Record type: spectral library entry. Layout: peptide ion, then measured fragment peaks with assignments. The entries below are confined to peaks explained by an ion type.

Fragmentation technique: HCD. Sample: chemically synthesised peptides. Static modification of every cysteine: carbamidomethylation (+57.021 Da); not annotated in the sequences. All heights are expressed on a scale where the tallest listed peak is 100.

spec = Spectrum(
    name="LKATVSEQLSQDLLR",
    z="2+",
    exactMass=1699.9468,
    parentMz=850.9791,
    mzs=np.array([101.070, 175.119, 242.185, 288.202, 295.211, 311.171, 313.223, 329.181, 401.288, 731.404, 844.496, 955.526, 972.549, 1101.590, 1188.618, 1287.697, 1388.731, 1441.737, 1459.780]),
    intensities=np.array([16, 68, 35, 18, 11, 13, 16, 21, 51, 34, 20, 12, 28, 29, 100, 39, 38, 14, 49]),
    annotation=["imm(Q)", "y1", "b2", "y2", "b3-H2O", "int(QLS-H2O)", "b3", "int(QLS)", "y3", "y6", "y7", "y8-NH3", "y8", "y9", "y10", "y11", "y12", "y13-H2O", "y13"]
)
Certainty: 99%